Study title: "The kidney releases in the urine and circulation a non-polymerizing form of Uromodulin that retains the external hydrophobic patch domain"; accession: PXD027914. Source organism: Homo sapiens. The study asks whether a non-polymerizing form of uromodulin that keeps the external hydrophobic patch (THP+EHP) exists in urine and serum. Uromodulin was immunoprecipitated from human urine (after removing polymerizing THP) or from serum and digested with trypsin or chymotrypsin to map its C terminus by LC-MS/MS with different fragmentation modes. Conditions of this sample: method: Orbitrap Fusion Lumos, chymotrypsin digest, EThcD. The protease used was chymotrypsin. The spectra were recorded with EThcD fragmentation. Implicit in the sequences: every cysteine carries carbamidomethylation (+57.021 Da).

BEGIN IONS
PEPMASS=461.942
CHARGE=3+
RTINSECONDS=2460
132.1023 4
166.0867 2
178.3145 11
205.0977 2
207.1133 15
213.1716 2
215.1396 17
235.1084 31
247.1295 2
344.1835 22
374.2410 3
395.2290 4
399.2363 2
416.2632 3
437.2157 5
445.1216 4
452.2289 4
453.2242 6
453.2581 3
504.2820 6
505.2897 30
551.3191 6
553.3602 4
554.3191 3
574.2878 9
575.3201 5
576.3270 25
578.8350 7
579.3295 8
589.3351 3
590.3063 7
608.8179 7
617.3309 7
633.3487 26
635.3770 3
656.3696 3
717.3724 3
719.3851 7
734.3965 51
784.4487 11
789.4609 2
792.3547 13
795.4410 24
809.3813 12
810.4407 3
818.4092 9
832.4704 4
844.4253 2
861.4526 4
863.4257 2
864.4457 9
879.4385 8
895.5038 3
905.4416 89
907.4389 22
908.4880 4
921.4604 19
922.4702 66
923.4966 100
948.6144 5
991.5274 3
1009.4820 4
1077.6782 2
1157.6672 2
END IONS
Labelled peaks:
  132.1023 y1
  553.3602 z5
  948.6144 z9
  437.2157 c3
  719.3851 c6
  832.4704 c7
  578.8350 c10++
  635.3770 c11++
  1077.6782 z10+H
Top hit: YQQKPGLAPRLL
Confidence in the match: 0.85
Also possible: another sequence or form, 0.15
Mods: none
Molecular formula: C64H106N18O16
Theoretical neutral mass: 1382.8034 Da
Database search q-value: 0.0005
Source protein: Immunoglobulin kappa variable 3D-20 (IGKV3D-20, A0A0C4DH25)
Observed mass: 1382.804 Da